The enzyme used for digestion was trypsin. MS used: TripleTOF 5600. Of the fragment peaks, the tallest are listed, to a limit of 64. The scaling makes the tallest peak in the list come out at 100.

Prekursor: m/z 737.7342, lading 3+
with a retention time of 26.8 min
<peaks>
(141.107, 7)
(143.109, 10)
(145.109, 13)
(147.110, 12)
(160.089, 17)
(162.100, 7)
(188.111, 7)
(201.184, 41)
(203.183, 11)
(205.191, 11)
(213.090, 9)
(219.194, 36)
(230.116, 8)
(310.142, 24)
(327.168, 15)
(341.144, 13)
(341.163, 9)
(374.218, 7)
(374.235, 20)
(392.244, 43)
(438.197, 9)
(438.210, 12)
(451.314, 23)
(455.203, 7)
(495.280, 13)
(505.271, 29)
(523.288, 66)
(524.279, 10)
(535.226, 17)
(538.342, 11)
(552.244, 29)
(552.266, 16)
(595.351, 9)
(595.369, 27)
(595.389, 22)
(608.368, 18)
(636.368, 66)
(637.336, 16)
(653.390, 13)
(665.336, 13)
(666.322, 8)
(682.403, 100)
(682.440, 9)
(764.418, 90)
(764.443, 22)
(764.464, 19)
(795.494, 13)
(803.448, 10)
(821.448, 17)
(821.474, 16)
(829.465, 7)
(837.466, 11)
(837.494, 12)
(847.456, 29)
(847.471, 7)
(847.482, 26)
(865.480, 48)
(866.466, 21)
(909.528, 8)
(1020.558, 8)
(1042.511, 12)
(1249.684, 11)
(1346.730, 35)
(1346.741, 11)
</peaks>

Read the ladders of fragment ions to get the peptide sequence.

The precursor, m/z 737.7342 with charge state 3+, has neutral mass 2210.181 Da.

y ions in order from the C-terminus, measured from water plus a proton (19.018):
y1 451.314: +432.296 = K(+304.21)
y2 538.342: +87.028 = S
y3 595.369: +57.027 = G
y4 682.403: +87.034 = S
y5 795.494: +113.091 = L/I
y6 909.528: +114.034 = N
y 1249.684: +340.156 = an unread stretch
y 1346.730: +97.046 = P
MH+ exceeds the last y ion by 864.46, corresponding to an unread stretch

The b ions, taken from the N-terminus, build up from a proton (1.007):
b1 392.244: +391.237 = S with the terminal +304.21
b2 523.288: +131.044 = M
b3 636.368: +113.080 = L/I
b4 764.418: +128.050 = Q
b5 865.480: +101.062 = T

Reading, N- to C-terminus: (+304.21)-SMLQTP<340.156>NLSGSK(+304.21) (unresolved stretches are given as masses). Read L as L or I.

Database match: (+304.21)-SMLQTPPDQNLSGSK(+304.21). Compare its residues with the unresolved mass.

- PDQ: calculated 340.138, observed 340.156
Total: 2210.183 Da calculated, 2210.181 Da from the precursor.

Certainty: 99%
Fragment assignments: y1 451.314, y2 538.342, y3 595.369, y4 682.403, y5 795.494, y6 909.528, y9 1249.684, y10 1346.730, b1 392.244, b2 523.288, b3 636.368, b4 764.418, b5 865.480, y7-NH3 1020.558, b2-H2O 505.271, b5-H2O 847.471, a2 495.280, a3 608.368, internal-PPD 310.142, internal-QTP 327.168, internal-PDQ 341.144, internal-PPDQ 438.197, internal-PPDQN 552.244